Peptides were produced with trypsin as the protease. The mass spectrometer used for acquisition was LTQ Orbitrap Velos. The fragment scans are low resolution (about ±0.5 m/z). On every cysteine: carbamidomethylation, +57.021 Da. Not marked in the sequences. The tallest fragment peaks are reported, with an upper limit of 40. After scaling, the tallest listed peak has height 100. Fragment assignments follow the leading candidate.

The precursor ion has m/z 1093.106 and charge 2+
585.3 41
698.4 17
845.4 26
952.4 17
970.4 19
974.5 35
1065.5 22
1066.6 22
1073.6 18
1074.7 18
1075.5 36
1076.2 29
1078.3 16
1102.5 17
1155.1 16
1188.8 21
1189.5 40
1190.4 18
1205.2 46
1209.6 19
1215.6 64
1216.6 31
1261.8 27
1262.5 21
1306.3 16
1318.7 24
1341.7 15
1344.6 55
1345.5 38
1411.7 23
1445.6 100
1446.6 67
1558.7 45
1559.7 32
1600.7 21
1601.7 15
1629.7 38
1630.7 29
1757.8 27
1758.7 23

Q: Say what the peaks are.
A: y5 (585.3); y6 (698.4); y7 (845.4); y8 (974.5); y9 (1102.5); y10 (1215.6); y11 (1344.6); y12 (1445.6); y13 (1558.7); y14 (1629.7); y15 (1757.8); b9 (970.4); b14 (1600.7); b9-H2O (952.4); b10-H2O (1065.5); y10 13C (1216.6); y11 13C (1345.5); y12 13C (1446.6); y13 13C (1559.7); b14 13C (1601.7); y14 13C (1630.7); y15 13C (1758.7)

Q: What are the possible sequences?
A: LQSVQALTEIQEFISFISK[Label:2H(4)]
P(correct): 99%
Not ruled out: nothing close

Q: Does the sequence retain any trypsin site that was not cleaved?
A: Count: 0.

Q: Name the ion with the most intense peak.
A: At m/z 1445.6 the ion is y12, which denotes the last 12 residues (TEIQEFISFISK), charge 1+.

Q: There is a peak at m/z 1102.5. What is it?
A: mz=1102.5; ion=y9; description=the last 9 residues (QEFISFISK), charge 1+